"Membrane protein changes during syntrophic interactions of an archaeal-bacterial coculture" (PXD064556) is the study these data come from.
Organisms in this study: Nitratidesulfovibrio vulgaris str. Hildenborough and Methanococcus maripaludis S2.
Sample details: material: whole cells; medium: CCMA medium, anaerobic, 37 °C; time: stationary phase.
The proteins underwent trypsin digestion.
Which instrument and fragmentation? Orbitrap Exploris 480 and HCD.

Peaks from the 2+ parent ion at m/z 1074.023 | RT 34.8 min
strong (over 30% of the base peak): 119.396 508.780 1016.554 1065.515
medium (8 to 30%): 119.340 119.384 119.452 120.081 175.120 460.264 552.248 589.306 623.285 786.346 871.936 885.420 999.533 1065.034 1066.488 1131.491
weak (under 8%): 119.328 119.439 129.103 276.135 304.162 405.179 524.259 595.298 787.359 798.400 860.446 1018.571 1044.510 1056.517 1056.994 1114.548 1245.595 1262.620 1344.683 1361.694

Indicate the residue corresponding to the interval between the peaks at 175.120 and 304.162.
Taking the difference yields 129.042, in agreement with glutamate (E), residue mass 129.043.

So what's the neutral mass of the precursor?
The m/z less the proton mass (1.00728), all multiplied by 2, is 2146.031 Da.

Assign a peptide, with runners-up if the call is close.
AGFEFAYVMDGLKEERER
P(correct): 99%

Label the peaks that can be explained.
imm(F) (120.081), y1 (175.120), b3 (276.135), y2 (304.162), b4 (405.179), y3 (460.264), b5 (552.248), y4 (589.306), b6 (623.285), b7 (786.346), y13++ (798.400), y14++ (871.936), b8 (885.420), y8-NH3 (999.533), y8 (1016.554), precursor-NH3++ (1065.515), y9-NH3 (1114.548), b10 (1131.491), y10-NH3 (1245.595), y10 (1262.620), y11 (1361.694)

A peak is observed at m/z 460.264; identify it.
m/z: 460.264 | Ion: y3 | Description: the last 3 residues (RER), charge 1+

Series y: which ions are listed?
y1, y2, y3, y4, y8, y10, y11, y13 and y14.

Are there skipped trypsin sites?
2 (after K13 and R16).